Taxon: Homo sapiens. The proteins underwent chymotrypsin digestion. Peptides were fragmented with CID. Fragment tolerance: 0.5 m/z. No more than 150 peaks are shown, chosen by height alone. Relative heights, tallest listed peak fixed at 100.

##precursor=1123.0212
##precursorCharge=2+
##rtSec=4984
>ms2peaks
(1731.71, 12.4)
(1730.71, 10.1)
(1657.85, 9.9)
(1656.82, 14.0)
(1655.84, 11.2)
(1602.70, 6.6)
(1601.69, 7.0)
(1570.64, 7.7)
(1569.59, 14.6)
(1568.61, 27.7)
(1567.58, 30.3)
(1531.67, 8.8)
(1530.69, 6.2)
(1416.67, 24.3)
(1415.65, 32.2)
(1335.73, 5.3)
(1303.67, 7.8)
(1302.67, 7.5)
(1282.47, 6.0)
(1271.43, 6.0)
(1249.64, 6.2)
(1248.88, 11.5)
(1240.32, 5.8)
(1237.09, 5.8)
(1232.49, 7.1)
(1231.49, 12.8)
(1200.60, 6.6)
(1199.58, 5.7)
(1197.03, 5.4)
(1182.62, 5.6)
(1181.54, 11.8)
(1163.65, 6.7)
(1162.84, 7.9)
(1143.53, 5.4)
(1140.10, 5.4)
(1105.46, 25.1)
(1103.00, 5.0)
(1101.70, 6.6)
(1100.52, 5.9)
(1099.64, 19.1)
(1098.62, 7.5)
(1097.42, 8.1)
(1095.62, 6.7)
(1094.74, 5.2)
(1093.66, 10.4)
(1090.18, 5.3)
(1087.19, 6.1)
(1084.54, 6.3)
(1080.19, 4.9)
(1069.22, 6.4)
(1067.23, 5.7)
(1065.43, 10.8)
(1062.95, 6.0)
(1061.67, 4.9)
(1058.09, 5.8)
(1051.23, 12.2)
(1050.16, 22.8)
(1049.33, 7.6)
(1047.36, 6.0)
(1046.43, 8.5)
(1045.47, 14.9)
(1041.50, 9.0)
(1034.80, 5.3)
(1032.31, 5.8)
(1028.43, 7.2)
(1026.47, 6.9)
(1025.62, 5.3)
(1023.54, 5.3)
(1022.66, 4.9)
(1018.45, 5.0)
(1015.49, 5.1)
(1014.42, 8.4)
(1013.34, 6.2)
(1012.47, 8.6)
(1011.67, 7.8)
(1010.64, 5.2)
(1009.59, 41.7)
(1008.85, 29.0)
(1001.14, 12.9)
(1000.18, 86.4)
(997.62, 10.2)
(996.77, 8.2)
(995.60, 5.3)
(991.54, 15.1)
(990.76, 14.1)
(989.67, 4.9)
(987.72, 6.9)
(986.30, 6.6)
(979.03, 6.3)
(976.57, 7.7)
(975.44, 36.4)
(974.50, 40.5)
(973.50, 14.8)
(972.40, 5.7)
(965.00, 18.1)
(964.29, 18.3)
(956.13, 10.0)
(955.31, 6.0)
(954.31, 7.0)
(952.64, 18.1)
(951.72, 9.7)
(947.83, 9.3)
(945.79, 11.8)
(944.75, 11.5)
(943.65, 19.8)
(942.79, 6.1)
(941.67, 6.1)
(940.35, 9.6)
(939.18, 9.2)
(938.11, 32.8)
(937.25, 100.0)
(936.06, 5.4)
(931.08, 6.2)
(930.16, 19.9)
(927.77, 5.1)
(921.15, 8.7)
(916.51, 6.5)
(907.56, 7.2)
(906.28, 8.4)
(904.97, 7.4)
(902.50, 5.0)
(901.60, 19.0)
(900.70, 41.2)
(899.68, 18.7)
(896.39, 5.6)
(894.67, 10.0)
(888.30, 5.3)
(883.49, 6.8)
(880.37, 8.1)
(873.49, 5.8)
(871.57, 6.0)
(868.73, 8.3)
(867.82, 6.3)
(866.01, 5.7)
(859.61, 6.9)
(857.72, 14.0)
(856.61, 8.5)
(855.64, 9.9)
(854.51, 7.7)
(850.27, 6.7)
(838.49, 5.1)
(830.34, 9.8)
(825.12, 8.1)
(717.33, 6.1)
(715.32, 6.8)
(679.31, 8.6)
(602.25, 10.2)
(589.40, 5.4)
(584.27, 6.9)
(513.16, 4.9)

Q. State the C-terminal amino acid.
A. Leucine or isoleucine (L/I).

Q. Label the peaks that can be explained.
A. 584.27 b5-H2O, 602.25 b5, 715.32 y8, 717.33 b6, 830.34 y9, 943.65 y10, 944.75 y10+i, 974.50 b8, 1014.42 y11, 1015.49 y11+i, 1028.43 b9-NH3, 1045.47 b9, 1046.43 b9+i, 1099.64 b10-NH3, 1100.52 b10-NH3+i, 1200.60 y13, 1231.49 b11, 1232.49 b11+i, 1302.67 b12, 1415.65 b13, 1416.67 b13+i, 1530.69 b14, 1601.69 b15, 1602.70 b15+i, 1730.71 b16, 1731.71 b16+i

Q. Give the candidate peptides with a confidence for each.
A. C[Carbamidomethyl]ELAQDKEAADAIDAEGASAPL
Chance of being right: 99%